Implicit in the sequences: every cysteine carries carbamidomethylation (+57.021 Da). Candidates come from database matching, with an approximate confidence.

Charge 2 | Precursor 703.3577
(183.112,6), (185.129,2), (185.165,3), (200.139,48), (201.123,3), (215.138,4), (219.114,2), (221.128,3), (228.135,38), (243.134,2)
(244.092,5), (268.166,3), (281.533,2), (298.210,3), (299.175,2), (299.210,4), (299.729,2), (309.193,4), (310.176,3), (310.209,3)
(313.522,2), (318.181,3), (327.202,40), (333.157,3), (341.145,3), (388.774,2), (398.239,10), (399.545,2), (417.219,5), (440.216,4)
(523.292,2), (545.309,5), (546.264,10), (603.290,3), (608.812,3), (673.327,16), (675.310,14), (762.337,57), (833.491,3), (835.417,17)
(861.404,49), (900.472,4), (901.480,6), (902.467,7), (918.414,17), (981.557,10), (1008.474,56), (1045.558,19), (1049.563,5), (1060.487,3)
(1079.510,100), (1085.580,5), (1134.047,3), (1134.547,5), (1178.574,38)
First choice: NLVAFVSQ(deam)EAGNR [very strong, 99%]
Mods: deamidation on Q8
Chemical formula: C60H96N18O21
Monoisotopic mass: 1404.6997 Da
Mass error: +0.8 ppm
Intensity explained: 72%
Bonds covered: 8 of 12
From protein: Proteasome assembly chaperone 3 (PSMG3, Q9BT73)
Position in protein: 81-93
Protein's organism: Homo sapiens
Order not shown by the fragments: N1-L2, A10-R13
Annotation: 200.139 -> a_2; 219.114 -> int. AF; 228.135 -> b_2; 299.210 -> a_3; 309.193 -> b_3-H2O; 310.176 -> b_3-NH3; 318.181 -> int. VAF; 327.202 -> b_3; 398.239 -> b_4; 417.219 -> y_4; 545.309 -> b_5; 546.264 -> y_5; 675.310 -> y_6; 762.337 -> y_7; 861.404 -> y_8; 1008.474 -> y_9; 1079.510 -> y_10; 1178.574 -> y_11

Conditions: This sample is of Homo sapiens origin. The sample: run type: fraction series; material: cell lysate tryptic digest; method: 2D SCX-RP UHPLC-MS/MS, long gradients; fraction: SCX 20 mM salt step. Protease: trypsin. Tandem mass spectra were obtained by HCD.